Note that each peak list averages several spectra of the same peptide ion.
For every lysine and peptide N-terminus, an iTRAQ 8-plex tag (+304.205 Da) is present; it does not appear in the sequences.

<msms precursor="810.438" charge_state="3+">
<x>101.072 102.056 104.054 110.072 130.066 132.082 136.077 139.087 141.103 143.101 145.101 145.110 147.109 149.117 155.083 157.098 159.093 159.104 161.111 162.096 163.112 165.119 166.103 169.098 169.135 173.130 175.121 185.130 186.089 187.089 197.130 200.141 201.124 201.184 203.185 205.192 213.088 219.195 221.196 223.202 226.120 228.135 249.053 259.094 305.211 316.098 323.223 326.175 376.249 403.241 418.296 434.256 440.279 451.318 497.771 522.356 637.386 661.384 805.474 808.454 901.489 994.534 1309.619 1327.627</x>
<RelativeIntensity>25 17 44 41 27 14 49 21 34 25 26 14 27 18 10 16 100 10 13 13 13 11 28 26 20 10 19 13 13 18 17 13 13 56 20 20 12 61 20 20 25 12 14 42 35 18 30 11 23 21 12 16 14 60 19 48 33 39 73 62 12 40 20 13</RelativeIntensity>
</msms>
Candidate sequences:
  EGGIFWMDSLAIPAN(+0.98)AK (prob. 99%)
Chemical formula: C97[13C]14H173N25[15N]2O31S
Theoretical neutral mass: 2428.2922 Da
Intensity explained: 38%
Bond coverage: 9 of 16
Protein's organism: Escherichia coli
Labelled peaks: {"451.32": "y1", "522.36": "y2", "637.39": "y3", "805.47": "y5", "403.24": "y5²⁺", "434.26": "b1", "661.38": "b4", "808.45": "b5", "994.53": "b6", "1327.63": "b9", "1309.62": "b9-H2O", "228.14": "internal GGI", "102.06": "imm E", "104.05": "imm M", "159.09": "imm W", "305.21": "whole tag"}

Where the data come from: The sample material stems from Escherichia coli. The data were collected using HCD fragmentation.